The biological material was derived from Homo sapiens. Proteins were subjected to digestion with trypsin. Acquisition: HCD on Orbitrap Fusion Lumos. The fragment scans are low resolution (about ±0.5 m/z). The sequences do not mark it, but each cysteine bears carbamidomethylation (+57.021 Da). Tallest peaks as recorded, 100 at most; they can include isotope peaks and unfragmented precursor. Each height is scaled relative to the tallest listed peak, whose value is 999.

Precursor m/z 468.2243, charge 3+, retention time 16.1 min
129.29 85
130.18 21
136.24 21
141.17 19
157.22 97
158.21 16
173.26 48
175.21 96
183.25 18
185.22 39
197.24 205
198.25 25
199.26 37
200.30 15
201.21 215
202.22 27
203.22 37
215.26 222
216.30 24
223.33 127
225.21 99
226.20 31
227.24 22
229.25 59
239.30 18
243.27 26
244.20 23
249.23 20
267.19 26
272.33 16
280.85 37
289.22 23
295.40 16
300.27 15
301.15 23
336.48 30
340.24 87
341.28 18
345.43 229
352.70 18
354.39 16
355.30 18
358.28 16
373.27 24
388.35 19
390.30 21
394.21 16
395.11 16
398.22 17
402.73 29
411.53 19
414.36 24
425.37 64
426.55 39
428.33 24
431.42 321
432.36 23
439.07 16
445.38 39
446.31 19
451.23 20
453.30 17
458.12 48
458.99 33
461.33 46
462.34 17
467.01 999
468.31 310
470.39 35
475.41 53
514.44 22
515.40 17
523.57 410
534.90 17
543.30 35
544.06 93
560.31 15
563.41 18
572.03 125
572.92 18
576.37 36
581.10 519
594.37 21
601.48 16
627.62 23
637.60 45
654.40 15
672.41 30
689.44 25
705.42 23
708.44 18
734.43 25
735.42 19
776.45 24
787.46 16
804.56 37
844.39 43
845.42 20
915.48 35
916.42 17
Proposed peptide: ELDIAGDEDNRR - near certain
PTMs: none
Chemical formula: C55H91N19O24
Error: +1.9 ppm
Matched intensity: 41%
Backbone bonds with an ion: 8 of 11
From protein: SH3 domain-binding glutamic acid-rich protein (SH3BGR, P55822)
Species: Homo sapiens
Precursor neutral mass: 1401.651 Da
Assignments:
y1-H2O+ or y2-H2O++: 157.22
y1+: 175.21
a2+: 215.26
y3++: 223.33
b2-H2O+: 225.21
b2+: 243.27
b3-H2O+: 340.24
y5++: 345.43
y11+++: 425.37
y7++: 431.42
y3+: 445.38
y9++: 523.57
y4+: 560.31
y10-H2O++: 572.03
y10++: 581.10
y11++: 637.60
y5+: 689.44
y7-NH3+: 844.39
y7-NH3+ isotope: 845.42